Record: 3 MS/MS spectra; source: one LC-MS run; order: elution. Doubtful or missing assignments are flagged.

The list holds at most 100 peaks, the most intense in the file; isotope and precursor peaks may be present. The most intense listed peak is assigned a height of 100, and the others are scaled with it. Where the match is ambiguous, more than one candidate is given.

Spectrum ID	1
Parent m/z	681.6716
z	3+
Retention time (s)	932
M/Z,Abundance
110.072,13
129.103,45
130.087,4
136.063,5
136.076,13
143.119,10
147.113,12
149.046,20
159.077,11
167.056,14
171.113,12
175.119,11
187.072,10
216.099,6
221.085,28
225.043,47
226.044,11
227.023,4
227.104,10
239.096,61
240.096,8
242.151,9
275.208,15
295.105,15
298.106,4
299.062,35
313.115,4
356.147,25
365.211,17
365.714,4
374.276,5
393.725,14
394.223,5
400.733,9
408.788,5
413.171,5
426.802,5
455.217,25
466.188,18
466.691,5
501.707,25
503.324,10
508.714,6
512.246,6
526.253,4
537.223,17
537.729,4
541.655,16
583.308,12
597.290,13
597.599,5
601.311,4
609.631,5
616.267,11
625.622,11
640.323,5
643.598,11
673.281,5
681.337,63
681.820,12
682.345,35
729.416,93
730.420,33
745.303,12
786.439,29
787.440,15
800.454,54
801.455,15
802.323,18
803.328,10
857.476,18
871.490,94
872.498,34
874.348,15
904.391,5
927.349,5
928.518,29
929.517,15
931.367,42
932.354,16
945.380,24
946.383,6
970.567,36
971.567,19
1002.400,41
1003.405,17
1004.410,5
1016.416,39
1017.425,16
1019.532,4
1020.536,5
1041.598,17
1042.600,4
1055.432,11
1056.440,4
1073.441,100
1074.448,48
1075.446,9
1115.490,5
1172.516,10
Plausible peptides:
  KDGEE[Carbamidomethyl]GEEAAVAAPEEVKK 50%
  KDGE[Carbamidomethyl]EGEEAAVAAPEEVKK 15%
  another sequence or form 35%
Too few site-determining ions to place the modification firmly.
Labelled peaks (first sequence): b10 1073.44, y8 871.49, y6 729.42, y7 800.45, b10 isotope 1074.45, y1-H2O 129.10, b8 931.37, b9 1002.40, y9 970.57, y8 isotope 872.50, y6 isotope 730.42, int(PEE) 356.15, int(PEEV) 455.22, b9++ 501.71, y9 isotope 971.57, b8++ 466.19, b7 802.32, y6++ 365.21, b10++ 537.22, b9 isotope 1003.41, y10 1041.60, y2 275.21, y7 isotope 801.46, int(AV) 171.11, y1 147.11, int(PEEVK) 583.31, b10-H2O 1055.43, int(GE-CO) 159.08, int(GE) 187.07, b11 1172.52, b2-NH3 227.10, b7 isotope 803.33, int(AV-CO) 143.12, y4 503.32, y7++ 400.73, int(AAV) 242.15, b10 2nd isotope 1075.45, y3 374.28, b9 2nd isotope 1004.41, b4-NH3 413.17, b6 673.28, b8++ isotope 466.69, y10 isotope 1042.60, b10++ isotope 537.73, b10-H2O isotope 1056.44, y1-NH3 130.09, y6++ isotope 365.71

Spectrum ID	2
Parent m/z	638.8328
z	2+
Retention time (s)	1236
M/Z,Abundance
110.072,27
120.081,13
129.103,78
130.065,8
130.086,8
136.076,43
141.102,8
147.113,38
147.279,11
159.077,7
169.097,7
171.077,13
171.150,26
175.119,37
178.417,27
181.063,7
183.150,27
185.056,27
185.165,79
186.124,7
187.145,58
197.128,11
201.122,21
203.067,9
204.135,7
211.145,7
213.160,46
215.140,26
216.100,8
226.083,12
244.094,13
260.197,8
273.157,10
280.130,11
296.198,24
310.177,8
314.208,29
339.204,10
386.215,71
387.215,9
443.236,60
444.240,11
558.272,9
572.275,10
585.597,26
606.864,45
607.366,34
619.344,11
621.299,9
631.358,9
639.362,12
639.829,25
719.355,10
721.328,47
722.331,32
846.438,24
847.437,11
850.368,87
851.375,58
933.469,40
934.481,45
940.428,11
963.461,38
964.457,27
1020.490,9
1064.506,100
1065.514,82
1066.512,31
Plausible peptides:
  IVTIEYD[Carbamidomethyl]PNR 70%
  another sequence or form 30%
Labelled peaks: y8 1064.51, y6 850.37, y8 isotope 1065.51, a2 185.17, y3 386.22, y6 isotope 851.38, int(TI-CO) 187.15, y5 721.33, b2 213.16, imm Y 136.08, y7 963.46, y1 175.12, y5 isotope 722.33, y8 2nd isotope 1066.51, b3 314.21, y7 isotope 964.46, int(TI) 215.14, b3-H2O 296.20, int(VT) 201.12, int(TI-H2O) 197.13, y4 558.27, y3 isotope 387.22

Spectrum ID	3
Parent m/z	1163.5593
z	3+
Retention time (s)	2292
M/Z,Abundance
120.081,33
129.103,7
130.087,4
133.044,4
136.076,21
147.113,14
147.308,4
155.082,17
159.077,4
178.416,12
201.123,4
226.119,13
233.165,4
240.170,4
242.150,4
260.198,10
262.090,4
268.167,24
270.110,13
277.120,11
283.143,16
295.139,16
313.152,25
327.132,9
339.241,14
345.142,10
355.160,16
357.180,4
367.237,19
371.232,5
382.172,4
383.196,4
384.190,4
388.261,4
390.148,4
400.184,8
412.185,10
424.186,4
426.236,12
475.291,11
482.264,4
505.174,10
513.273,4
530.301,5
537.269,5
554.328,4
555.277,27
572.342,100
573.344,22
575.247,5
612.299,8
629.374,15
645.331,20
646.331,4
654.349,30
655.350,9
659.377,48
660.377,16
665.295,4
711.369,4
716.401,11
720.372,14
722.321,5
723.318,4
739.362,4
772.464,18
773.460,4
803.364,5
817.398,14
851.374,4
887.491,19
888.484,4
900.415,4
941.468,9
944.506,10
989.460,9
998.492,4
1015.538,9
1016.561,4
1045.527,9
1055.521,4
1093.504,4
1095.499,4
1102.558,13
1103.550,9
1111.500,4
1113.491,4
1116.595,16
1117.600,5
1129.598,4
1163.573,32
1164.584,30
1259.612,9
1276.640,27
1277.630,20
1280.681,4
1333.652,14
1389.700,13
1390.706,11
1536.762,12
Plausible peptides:
  ATDPGLVYDIGPQEYFE[Carbamidomethyl]FLC[Carbamidomethyl]TQDLSPSQLK 30%
  ATDPGLVYDIGPQE[Carbamidomethyl]YFEFLC[Carbamidomethyl]TQDLSPSQLK 25%
  ATDPGLVYD[Carbamidomethyl]IGPQEYFEFLC[Carbamidomethyl]TQDLSPSQLK 10%
  another sequence or form 35%
Too few site-determining ions to place the modification firmly.
Labelled peaks (first sequence): y5 572.34, y6 659.38, imm F 120.08, b7 654.35, y11 1276.64, b6 555.28, int(PSQ) 313.15, int(PGL) 268.17, y5 isotope 573.34, imm Y 136.08, int(PGLVYD) 645.33, int(PGLV) 367.24, y8 887.49, y7 772.46, b2-H2O 155.08, int(PQE) 355.16, y10 1116.60, int(PSQ-H2O) 295.14, y6 isotope 660.38, int(GPQ) 283.14, y1 147.11, b8 817.40, int(PQ) 226.12, b11 1102.56, y12 1389.70, b3-H2O 270.11, int(PSQL) 426.24, y13 1536.76, y12 isotope 1390.71, y4 475.29, int(GPQE) 412.19, int(C[Carbamidomethyl]TQD) 505.17, int(TQD) 345.14, y2 260.20, b7 isotope 655.35, int(TQD-H2O) 327.13, y9 1015.54, b10 1045.53, y11-NH3 1259.61, int(SPSQ) 400.18, y1-H2O 129.10, y10 isotope 1117.60, int(PGLVY) 530.30, b6-H2O 537.27, y3-NH3 371.23, int(C[Carbamidomethyl]TQ) 390.15, imm C(cam) 133.04, int(LS) 201.12, y3 388.26, int(PQEYF) 665.30, int(DPGL) 383.20, int(QDL) 357.18, int(QL) 242.15, b5-H2O 424.19, y1-NH3 130.09, int(PGLVYD) isotope 646.33, y5-H2O 554.33, y7 isotope 773.46

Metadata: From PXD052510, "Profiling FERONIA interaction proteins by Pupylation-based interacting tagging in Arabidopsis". The sample material stems from Arabidopsis thaliana. The study profiles proteins interacting with the receptor kinase FERONIA in Arabidopsis using pupylation-based proximity tagging (PUP-IT) with FLAG-PupE enrichment. Protoplasts transiently expressing FER-PafA (or PafA alone) and seedlings or flowers of an estradiol-inducible PUP-IT FER transgenic line (estradiol versus DMSO) were analysed in triplicate. Sample details: strain: Col-0; extract: anti-FLAG immunoprecipitation of pupylated proteins. Protease: trypsin. Spectra were recorded on Orbitrap Fusion Lumos using HCD fragmentation.